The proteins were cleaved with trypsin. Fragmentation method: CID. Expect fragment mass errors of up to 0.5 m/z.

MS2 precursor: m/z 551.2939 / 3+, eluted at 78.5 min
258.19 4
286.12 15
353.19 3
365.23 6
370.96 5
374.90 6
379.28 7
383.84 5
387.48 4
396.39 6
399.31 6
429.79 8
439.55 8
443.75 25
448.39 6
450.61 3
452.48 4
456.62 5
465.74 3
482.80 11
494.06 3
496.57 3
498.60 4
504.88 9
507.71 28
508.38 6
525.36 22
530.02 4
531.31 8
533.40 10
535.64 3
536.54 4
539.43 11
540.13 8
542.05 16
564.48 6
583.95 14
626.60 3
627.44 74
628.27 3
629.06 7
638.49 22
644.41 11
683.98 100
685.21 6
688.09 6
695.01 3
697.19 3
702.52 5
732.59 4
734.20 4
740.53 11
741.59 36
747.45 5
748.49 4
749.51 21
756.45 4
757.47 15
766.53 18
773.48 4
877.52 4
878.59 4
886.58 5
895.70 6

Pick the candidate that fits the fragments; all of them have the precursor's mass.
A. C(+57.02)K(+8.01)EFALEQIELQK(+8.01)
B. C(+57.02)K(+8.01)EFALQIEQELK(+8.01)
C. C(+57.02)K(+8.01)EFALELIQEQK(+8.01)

C(+57.02)K(+8.01)EFALEQIELQK(+8.01), option A. In terms of matched b and y ions, the counts are 19 for A, 12 for B and 13 for C.

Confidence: 99%
Peak labels: 627.44 b5-NH3, 507.71 b8++, 443.75 b7++, 638.49 y5, 525.36 y4, 749.51 b12++ or y6-NH3, 766.53 y6, 757.47 b6, 740.53 b12-H2O++, 644.41 b5, 504.88 y8++, 439.55 y7-H2O++, 448.39 y7++, 396.39 y3, 564.48 b9++, 383.84 y6++, 886.58 b7, 628.27 b5-NH3 iso1